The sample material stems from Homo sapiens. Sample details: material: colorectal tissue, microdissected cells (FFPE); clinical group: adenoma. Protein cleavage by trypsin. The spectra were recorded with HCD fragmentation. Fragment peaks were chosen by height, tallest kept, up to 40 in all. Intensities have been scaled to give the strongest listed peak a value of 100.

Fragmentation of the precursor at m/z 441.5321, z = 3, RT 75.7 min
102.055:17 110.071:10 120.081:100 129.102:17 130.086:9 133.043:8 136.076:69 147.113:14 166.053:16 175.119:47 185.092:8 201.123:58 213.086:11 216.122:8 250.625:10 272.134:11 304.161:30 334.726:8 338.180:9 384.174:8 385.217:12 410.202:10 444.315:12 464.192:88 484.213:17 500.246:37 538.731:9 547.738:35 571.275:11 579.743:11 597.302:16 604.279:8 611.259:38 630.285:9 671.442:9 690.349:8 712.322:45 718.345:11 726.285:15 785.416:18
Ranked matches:
#1 DIRDPN[+0.9840]FC[+57.0215]ER (prob. 99%)
Monoisotopic mass: 1321.5721 Da | Cleavages seen: 9 of 9 | Taxon: Homo sapiens | Precursor neutral mass: 1321.574 Da
Marked peaks:
120.081,imm F
464.192,y3+
201.123,a2+
175.119,y1+
712.322,b6+
611.259,y4+
500.246,b4+
547.738,y8++
304.161,y2+
102.055,imm E
484.213,internal RDPN[+0.9840]
597.302,b5+
726.285,y5+
385.217,b3+
213.086,internal DP
272.134,internal RD
250.625,b4++
538.731,y8-H2O++
185.092,internal DP-CO
133.043,imm C(cam)
604.279,y9++